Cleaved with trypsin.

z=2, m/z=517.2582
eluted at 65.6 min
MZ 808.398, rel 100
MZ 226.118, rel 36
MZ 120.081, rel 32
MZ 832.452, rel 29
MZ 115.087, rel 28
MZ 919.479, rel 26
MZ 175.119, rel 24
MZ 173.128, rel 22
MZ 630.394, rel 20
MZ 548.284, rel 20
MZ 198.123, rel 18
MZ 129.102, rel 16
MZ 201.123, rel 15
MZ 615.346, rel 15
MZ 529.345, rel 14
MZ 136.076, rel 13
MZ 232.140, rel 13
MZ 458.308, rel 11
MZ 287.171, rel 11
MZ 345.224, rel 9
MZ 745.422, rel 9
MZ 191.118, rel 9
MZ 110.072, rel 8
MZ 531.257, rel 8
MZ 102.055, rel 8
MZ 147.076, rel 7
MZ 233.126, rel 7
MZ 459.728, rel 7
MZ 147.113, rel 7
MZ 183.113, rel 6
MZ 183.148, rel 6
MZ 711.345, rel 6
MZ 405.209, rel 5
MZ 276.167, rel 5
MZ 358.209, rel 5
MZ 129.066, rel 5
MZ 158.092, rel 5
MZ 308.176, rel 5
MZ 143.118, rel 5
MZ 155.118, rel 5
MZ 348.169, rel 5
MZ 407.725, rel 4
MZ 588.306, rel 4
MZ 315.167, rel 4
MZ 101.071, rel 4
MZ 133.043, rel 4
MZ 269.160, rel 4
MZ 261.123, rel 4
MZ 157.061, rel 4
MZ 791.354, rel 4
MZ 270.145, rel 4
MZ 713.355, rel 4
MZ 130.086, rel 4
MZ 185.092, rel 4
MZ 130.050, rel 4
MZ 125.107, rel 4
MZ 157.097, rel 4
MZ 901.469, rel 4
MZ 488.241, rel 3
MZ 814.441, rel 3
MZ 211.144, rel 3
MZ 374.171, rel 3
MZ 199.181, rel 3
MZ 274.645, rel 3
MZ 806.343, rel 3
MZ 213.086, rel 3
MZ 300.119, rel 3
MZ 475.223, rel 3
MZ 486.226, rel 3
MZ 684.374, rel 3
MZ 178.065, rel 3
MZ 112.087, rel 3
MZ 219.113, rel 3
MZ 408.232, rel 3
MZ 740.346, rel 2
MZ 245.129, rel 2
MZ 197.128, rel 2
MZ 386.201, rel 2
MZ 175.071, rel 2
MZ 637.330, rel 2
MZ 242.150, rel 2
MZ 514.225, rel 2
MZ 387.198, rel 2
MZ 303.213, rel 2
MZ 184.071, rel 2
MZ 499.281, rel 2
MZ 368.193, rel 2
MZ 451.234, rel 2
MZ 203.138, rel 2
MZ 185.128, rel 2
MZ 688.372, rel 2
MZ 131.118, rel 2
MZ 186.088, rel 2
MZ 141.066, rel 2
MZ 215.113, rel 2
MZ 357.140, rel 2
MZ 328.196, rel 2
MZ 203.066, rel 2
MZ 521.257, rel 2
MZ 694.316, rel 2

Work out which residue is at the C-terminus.
The residue is arginine (R).

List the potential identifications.
PQPYPFER (near certain)

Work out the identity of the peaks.
808.398 y6, 226.118 b2, 120.081 imm F, 175.119 y1, 548.284 y4, 198.123 a2, 136.076 imm Y, 531.257 y4-NH3, 102.055 imm E, 459.728 y7-H2O++, 711.345 y5, 158.092 y1-NH3, 101.071 imm Q, 374.171 PFE internal, 274.645 y4++, 112.087 imm R-NH3, 451.234 y3, 694.316 y5-NH3

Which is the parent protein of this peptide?
Mitochondrial coenzyme A transporter SLC25A42 (Slc25a42, Q8R0Y8), residues 222 to 229.

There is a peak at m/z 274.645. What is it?
m/z 274.645 is identified as y4++, representing the last 4 residues (PFER), charge 2+.

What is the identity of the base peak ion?
m/z 808.398: y6, the last 6 residues (PYPFER), charge 1+.

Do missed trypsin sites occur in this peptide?
Zero missed sites.